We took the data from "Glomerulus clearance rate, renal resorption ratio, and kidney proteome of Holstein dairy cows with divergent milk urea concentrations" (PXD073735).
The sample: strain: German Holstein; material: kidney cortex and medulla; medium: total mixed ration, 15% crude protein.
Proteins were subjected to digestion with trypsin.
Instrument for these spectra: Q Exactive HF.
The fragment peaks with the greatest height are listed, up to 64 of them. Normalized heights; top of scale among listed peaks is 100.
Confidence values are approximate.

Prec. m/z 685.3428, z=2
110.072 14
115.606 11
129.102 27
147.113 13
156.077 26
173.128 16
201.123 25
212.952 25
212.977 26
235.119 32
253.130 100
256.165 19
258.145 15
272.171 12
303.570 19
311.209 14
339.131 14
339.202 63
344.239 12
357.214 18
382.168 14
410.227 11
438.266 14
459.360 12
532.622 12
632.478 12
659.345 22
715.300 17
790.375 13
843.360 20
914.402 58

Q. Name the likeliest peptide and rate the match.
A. VGVTVAQTTMEPH - very strong, 99%

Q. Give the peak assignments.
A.
mz,ion
110.072,immonium H
129.102,a2
156.077,y1
173.128,int. VT-CO
201.123,int. VT
235.119,y2-H2O
253.130,y2
256.165,b3
258.145,int. GVT
339.202,b4-H2O
357.214,b4
382.168,y3
438.266,b5-H2O
715.300,y6
843.360,y7
914.402,y8

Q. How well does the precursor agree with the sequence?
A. Calculated m/z: 685.3427; error: +0.2 ppm.